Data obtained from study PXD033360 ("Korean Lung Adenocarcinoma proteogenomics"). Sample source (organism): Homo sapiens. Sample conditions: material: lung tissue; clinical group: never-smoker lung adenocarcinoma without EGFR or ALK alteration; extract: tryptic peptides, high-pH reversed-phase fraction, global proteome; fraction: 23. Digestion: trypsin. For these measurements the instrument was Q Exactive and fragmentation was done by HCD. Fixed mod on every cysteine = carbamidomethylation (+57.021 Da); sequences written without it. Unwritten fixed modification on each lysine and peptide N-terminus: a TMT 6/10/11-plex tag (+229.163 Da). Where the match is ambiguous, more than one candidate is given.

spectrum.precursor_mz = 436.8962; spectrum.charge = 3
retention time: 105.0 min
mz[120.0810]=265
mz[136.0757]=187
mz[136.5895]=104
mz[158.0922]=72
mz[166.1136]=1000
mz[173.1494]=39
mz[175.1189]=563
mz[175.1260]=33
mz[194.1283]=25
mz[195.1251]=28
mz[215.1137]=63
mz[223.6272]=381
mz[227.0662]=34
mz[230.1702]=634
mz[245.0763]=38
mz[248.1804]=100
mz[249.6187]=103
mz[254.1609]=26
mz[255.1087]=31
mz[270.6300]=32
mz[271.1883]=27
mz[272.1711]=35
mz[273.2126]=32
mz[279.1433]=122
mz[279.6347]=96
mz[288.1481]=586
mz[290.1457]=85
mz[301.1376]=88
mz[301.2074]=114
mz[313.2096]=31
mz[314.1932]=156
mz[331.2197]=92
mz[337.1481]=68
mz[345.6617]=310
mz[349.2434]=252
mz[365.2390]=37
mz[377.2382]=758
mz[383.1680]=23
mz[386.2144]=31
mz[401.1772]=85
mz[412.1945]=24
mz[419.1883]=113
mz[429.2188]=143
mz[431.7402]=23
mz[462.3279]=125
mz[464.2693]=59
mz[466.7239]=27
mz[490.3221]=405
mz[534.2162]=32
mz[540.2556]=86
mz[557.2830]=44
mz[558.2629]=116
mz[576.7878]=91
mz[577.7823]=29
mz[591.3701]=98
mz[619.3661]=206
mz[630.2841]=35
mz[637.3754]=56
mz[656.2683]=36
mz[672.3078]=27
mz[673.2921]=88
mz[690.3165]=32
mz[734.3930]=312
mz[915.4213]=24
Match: FLEN(deam)EDRR (confidence 99%)
Molecular formula: C53[13C]4H90N15[15N]O19; Monoisotopic mass: 1307.6673 Da; Share of listed intensity explained: 80%; Bond coverage: 7 of 7; From protein: Alpha-1-antitrypsin (SERPINA1, P01009); Organism: Homo sapiens; Residues whose order the peaks leave open: none
Peaks accounted for: 175.1189: y1, 331.2197: y2, 166.1136: y2 2+, 223.6272: y3 2+, 288.1481: y4 2+, 690.3165: y5, 345.6617: y5 2+, 466.7239: y7 2+, 377.2382: b1, 490.3221: b2, 619.3661: b3, 734.3930: b4, 158.0922: y1-NH3, 313.2096: y2-H2O, 314.1932: y2-NH3, 429.2188: y3-NH3, 215.1137: y3-NH3 2+, 557.2830: y4-H2O, 558.2629: y4-NH3, 279.1433: y4-H2O 2+, 279.6347: y4-NH3 2+, 672.3078: y5-H2O, 673.2921: y5-NH3, 337.1481: y5-NH3 2+, 401.1772: y6-H2O 2+, 915.4213: y7-NH3, 349.2434: a1, 462.3279: a2, 591.3701: a3, 227.0662: internal EN(deam)-H2O, 245.0763: internal EN(deam), 120.0810: F immonium, 230.1702: intact tag